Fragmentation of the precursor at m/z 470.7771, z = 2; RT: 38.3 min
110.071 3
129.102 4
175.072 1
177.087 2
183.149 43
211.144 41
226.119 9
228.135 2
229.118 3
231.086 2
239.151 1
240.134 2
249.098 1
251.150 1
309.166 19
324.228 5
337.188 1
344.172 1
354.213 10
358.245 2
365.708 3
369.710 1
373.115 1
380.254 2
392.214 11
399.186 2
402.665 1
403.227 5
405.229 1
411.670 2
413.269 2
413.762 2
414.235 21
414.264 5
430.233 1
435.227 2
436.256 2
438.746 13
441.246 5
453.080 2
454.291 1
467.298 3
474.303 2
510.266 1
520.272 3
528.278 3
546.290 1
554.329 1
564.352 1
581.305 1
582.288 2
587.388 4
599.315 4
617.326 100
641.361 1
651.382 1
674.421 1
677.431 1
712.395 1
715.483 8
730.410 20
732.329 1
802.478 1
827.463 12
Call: IPLPQKSSA (99%)
Modified residues: none
Calculated mass: 939.5389 Da
Mass error: +0.8 ppm
Explained intensity: 78%
Organism: Homo sapiens
Precursor neutral mass: 939.540 Da
Residues whose order the peaks leave open: S8-A9
Ions assigned: 175.072 -> int SS, 177.087 -> y2, 183.149 -> a2, 211.144 -> b2, 226.119 -> int PQ, 309.166 -> y6²⁺, 324.228 -> b3, 354.213 -> int PQK, 365.708 -> y7²⁺, 392.214 -> y4, 405.229 -> y8-H2O²⁺, 414.235 -> y8²⁺, 436.256 -> int PLPQ, 441.246 -> int PQKS, 467.298 -> int LPQK, 520.272 -> y5, 528.278 -> int PQKSS, 564.352 -> int PLPQK, 599.315 -> y6-H2O, 617.326 -> y6, 651.382 -> int PLPQKS, 677.431 -> b6, 712.395 -> y7-H2O, 730.410 -> y7, 827.463 -> y8

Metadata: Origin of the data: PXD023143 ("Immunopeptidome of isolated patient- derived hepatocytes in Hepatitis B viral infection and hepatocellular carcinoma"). Taxonomy: Homo sapiens. The sample: extract: HLA-I bound peptides (immunoprecipitation). These peptides were analyzed without prior protease digestion. Fragmentation was carried out by HCD, with Orbitrap Fusion Lumos as the instrument.